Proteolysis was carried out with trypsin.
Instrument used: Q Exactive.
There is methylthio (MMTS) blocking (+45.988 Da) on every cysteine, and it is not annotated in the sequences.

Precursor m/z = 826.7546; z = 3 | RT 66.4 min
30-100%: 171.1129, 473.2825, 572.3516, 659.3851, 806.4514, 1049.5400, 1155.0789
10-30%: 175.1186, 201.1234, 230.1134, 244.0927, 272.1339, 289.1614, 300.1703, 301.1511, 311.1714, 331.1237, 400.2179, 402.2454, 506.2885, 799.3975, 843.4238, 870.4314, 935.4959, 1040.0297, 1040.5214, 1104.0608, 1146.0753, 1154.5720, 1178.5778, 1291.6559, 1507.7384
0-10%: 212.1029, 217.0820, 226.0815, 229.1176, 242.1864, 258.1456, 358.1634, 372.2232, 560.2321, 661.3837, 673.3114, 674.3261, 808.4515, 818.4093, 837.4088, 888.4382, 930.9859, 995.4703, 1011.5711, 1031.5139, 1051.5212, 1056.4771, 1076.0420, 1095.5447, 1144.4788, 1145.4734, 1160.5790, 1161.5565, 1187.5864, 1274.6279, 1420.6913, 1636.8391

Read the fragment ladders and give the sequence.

With m/z 826.7546 and charge 3+, the precursor has a neutral mass of 2477.242 Da.

y series (read from the C-terminus; start 19.018, water plus a proton):
y1 175.1186: +156.1008 = R
y2 289.1614: +114.0428 = N
y3 402.2454: +113.0840 = L/I
y4 473.2825: +71.0371 = A
y5 572.3516: +99.0691 = V
y6 659.3851: +87.0335 = S
y7 806.4514: +147.0663 = F
y8 935.4959: +129.0445 = E
y9 1049.5400: +114.0441 = N
y10 1178.5778: +129.0378 = E
y11 1291.6559: +113.0781 = L/I
y12 1420.6913: +129.0354 = E
y13 1507.7384: +87.0471 = S
What is left from the last y ion to MH+: 970.51 = unidentified residues

b series read N-terminus first; origin at a proton (1.007):
b2 171.1129: +170.1056 = a gap that fits A + V, or G + L/I (order open)
b? 400.2179: +229.1050 = a gap that fits Q + T (order open)
b? 843.4238: +443.2059 = unidentified residues
b? 1187.5864: +344.1626 = unidentified residues

b 843.4238 plus y 1507.7384 differs from the neutral mass plus two protons by 128.09 = K

Sequence with mass gaps: [gap 170.1056][gap 229.1050][gap 443.2059]KSELENEFSVALNR. L = Leu or Ile.

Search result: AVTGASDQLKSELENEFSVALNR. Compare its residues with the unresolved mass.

170.1056: AV, 170.106 by calculation
229.1050: TGA, 229.106 by calculation
443.2059: SDQL, 443.202 by calculation
Whole peptide: calculated 2477.240 Da, measured 2477.242.

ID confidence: 99%
Fragment assignments:
175.12: y1
289.16: y2
402.25: y3
473.28: y4
572.35: y5
659.39: y6
806.45: y7
935.50: y8
1049.54: y9
1178.58: y10
1291.66: y11
1420.69: y12
1507.74: y13
818.41: y14^2
1040.03: y18^2
1104.06: y20^2
1154.57: y21^2
171.11: b2
400.22: b5
843.42: b9
1187.59: b12
1095.54: b21^2
272.13: y2-17
1031.51: y9-18
1160.58: y10-18
1161.56: y10-17
1274.63: y11-17
311.17: b4-18
372.22: a5
201.12: internal VT
212.10: internal TGA-18
217.08: internal SE
230.11: internal TGA
242.19: internal LK
244.09: internal DQ
258.15: internal VTG
331.12: internal SDQ
1155.08: y21^2+i